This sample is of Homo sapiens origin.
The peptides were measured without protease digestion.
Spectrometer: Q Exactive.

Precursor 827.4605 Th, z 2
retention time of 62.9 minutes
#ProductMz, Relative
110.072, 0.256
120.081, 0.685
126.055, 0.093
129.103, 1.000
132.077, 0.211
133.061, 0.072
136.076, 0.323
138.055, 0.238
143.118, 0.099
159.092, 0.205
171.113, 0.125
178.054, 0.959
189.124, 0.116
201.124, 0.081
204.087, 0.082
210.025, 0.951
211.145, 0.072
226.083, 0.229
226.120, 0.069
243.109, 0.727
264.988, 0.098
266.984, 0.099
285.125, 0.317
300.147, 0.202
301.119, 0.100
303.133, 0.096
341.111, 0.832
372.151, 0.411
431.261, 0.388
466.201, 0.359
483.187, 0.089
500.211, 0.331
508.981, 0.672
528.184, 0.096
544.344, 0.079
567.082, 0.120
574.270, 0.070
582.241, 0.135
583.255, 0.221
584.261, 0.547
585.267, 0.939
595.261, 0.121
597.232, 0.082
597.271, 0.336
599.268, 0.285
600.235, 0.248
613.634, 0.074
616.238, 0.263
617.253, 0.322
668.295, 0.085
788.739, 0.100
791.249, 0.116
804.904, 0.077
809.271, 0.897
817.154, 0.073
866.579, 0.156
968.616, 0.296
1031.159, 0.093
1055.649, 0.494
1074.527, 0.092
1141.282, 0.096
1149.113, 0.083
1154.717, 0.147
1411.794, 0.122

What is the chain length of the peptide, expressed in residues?
It contains 15 residues.

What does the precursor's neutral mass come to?
1652.906 Da; that is (m/z − 1.00728) times 2.

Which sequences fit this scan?
NQEQVSPLTLLKLGN
Certainty: high
Competing matches: none close

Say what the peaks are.
133.061 y1, 226.083 b2-NH3, 243.109 b2, 372.151 b3, 431.261 y4, 483.187 b4-NH3, 500.211 b4, 544.344 y5, 599.268 b5, 668.295 b6-H2O, 968.616 y9, 1055.649 y10, 1154.717 y11, 1411.794 y13